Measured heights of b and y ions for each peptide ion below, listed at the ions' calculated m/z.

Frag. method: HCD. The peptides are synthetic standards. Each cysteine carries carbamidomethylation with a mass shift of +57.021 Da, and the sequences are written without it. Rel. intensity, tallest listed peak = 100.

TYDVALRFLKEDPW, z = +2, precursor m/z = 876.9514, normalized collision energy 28
205.097 6 y1
265.118 4 b2
302.150 100 y2
380.145 11 b3
417.177 13 y3
479.214 2 b4
546.219 2 y4
550.251 2 b5
604.345 1 b10 2+
637.848 1 y10 2+
663.335 1 b6
668.867 5 b11 2+
674.314 8 y5
687.382 8 y11 2+
726.380 21 b12 2+
744.896 3 y12 2+
774.906 7 b13 2+
787.398 1 y6
819.436 4 b7
826.428 1 y13 2+
934.467 1 y7
966.504 2 b8
1079.588 9 b9
1090.568 2 y8
1203.652 2 y9
1207.683 9 b10
1274.689 3 y10
1336.726 8 b11
1373.758 1 y11
1451.753 40 b12
1488.785 2 y12

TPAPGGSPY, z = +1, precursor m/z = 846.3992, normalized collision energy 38
182.081 2 y1
199.108 18 b2
270.145 14 b3
279.134 100 y2
366.166 9 y3
367.198 2 b4
423.187 1 y4
424.219 1 b5
480.209 1 y5
481.241 2 b6
568.273 2 b7
577.262 27 y6
648.299 2 y7
745.352 1 y8

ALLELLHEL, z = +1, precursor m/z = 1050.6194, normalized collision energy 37
132.102 16 y1
185.128 55 b2
298.213 90 b3
398.203 77 y3
427.255 100 b4
511.287 8 y4
540.339 32 b5

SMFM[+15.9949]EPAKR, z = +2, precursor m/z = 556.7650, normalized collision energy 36
175.119 47 y1
219.080 39 b2
366.148 17 b3
374.195 4 y6 2+
447.729 33 y7 2+
471.304 100 y4
600.346 53 y5
747.382 28 y6
894.450 40 y7

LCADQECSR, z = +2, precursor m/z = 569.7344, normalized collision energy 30
175.119 2 y1
262.151 4 y2
274.122 30 b2
340.145 1 y5 2+
345.159 4 b3
422.182 10 y3
460.186 3 b4
513.192 22 y8 2+
551.224 13 y4
679.283 21 y5
794.310 34 y6
865.347 100 y7
1025.378 18 y8